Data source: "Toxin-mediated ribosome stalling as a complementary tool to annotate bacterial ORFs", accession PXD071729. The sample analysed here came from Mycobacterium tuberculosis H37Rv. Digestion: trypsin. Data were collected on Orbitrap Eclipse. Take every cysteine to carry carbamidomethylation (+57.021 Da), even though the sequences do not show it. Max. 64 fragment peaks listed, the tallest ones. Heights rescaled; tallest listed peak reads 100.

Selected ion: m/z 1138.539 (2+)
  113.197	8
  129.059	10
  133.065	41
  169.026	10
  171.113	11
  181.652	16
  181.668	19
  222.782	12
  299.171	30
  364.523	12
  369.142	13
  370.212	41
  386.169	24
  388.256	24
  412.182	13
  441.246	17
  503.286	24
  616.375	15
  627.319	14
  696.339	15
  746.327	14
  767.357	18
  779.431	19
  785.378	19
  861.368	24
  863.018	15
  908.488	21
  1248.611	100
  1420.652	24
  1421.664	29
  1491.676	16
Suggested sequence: AVQAADASAAGDPAGDEYLDAVAK [secure, 99%]
Modifications: none; Molecular formula: C96H150N26O38; Cleavages seen: 13 of 23; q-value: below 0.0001; Precursor neutral mass: 2275.063 Da; Residues whose order the peaks leave open: A1-V2, D6-A7, S8-A9, G11-D12, P13-D16, A21-K24
Peak identities: b2 at 171.11, b3 at 299.17, b4 at 370.21, int(QAAD) at 386.17, y4 at 388.26, b5 at 441.25, y5 at 503.29, y6 at 616.38, b7 at 627.32, b8-H2O at 696.34, b9-H2O at 767.36, y7 at 779.43, b9 at 785.38, y8 at 908.49, y12 at 1248.61, y14 at 1420.65, y14+i at 1421.66, y15 at 1491.68